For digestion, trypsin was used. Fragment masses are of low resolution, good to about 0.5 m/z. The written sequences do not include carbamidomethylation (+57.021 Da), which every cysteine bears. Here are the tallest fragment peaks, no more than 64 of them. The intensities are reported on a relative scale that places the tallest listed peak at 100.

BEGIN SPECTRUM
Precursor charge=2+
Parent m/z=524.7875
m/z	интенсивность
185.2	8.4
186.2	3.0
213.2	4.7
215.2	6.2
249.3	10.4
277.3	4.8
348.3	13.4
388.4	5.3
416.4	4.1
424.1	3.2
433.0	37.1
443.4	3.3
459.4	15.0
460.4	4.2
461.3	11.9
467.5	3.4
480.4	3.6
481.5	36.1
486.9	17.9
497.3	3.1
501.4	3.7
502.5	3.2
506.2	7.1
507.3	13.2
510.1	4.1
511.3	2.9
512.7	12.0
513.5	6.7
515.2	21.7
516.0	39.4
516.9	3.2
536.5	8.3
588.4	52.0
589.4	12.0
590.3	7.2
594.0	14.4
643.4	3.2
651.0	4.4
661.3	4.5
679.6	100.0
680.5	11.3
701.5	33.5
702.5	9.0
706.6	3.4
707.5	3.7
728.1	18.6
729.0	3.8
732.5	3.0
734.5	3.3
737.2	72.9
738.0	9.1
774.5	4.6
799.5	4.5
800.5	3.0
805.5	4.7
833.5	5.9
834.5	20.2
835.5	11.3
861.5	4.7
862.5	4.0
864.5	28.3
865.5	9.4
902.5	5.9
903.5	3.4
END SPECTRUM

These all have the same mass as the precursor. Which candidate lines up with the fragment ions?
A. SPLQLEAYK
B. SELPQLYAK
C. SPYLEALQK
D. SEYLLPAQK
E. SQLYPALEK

SPYLEALQK, listed as C.

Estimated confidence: 0.99
Matched peaks: 185.2: b2, 348.3: b3, 388.4: y3, 433.0: y7^2, 443.4: b4-H2O, 459.4: y4, 460.4: y4+i, 461.3: b4, 481.5: y8^2, 516.0: precursor-H2O^2, 588.4: y5, 589.4: y5+i, 590.3: b5, 643.4: b6-H2O, 661.3: b6, 701.5: y6, 702.5: y6+i, 774.5: b7, 864.5: y7, 865.5: y7+i, 902.5: b8, 903.5: b8+i